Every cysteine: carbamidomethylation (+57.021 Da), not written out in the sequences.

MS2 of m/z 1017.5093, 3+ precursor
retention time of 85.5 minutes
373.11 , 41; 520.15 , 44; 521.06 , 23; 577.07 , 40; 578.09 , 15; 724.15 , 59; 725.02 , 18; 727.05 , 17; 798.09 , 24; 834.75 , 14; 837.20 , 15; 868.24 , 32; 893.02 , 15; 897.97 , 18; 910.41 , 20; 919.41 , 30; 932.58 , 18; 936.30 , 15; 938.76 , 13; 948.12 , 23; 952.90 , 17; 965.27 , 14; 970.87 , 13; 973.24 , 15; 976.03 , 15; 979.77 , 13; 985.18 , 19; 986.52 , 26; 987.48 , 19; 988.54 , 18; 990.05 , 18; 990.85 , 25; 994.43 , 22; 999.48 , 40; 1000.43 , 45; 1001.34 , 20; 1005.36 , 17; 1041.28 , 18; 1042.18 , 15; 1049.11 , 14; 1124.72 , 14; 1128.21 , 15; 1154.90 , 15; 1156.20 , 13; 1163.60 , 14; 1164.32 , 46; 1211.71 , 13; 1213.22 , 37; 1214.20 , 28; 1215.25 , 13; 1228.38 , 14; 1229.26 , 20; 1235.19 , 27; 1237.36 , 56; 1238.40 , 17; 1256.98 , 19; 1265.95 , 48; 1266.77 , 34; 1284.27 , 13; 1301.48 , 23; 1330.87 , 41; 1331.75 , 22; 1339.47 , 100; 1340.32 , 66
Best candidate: APAKDDSIPEISSAAELAAGDGFLFGFPTR [90%]
Modifications: none
Calculated monoisotopic mass: 3049.5033 Da
Precursor error: +0.9 ppm
Bond coverage: 11 of 29
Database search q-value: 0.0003
Precursor neutral mass: 3049.506 Da
Ions assigned:
m/z 373.11: y3
m/z 520.15: y4
m/z 577.07: y5
m/z 578.09: y5 iso1
m/z 724.15: y6
m/z 725.02: y6 iso1
m/z 727.05: b15++
m/z 798.09: b8
m/z 834.75: y16++
m/z 837.20: y7
m/z 910.41: b19-H2O++
m/z 919.41: b19++
m/z 948.12: b20++
m/z 1041.28: y9
m/z 1042.18: y9 iso1
m/z 1154.90: b24-H2O++
m/z 1156.20: y10
m/z 1164.32: b24++
m/z 1213.22: y11
m/z 1214.20: y11 iso1
m/z 1237.36: b25++
m/z 1256.98: b26-H2O++
m/z 1265.95: b26++
m/z 1284.27: y12 or y25++
m/z 1339.47: b27++

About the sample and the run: Proteins were subjected to digestion with trypsin. MS2 fragmentation method: CID. Fragment m/z values are accurate only to about 0.5.